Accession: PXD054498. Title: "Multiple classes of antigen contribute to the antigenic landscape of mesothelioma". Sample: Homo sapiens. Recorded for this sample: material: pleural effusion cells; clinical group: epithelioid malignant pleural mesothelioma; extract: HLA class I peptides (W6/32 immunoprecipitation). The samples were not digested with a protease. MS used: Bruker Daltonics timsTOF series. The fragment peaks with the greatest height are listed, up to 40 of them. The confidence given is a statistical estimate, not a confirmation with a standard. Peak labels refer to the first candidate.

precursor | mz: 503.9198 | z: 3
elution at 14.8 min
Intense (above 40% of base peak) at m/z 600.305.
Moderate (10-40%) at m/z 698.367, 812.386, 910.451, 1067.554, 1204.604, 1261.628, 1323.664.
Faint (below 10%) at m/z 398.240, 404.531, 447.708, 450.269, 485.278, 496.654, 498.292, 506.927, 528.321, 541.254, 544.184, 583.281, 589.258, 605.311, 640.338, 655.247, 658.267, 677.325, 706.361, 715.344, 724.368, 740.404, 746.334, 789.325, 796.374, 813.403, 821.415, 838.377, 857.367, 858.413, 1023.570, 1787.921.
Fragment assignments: y(5) 698.37, y(6) +D 813.40, y(7) +P 910.45, y(11)^2 677.33, b(3) +RQI 398.24, b(4) +S 485.28, b(5) +D 600.31, b(7) +PD 812.39, b(9) +VR 1067.55, b(10) +H 1204.60, y(6)-NH3 796.37, b(5)-NH3 583.28, b(8)-NH3^2 447.71, internal PDVRH 605.31, internal PDVRHT 706.36
Putative peptide: RQISDPDVRHTW
Confidence: secure, 99%
Modifications: none | Formula: C65H100N22O20 | Matched intensity: 63% | Bond coverage: 8 of 11 | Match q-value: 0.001 | Protein: Plexin-A3 (PLXNA3, P51805) | Protein positions: 1704-1715 | Stretches of unproven order: Q2-I3, V8-R9, T11-W12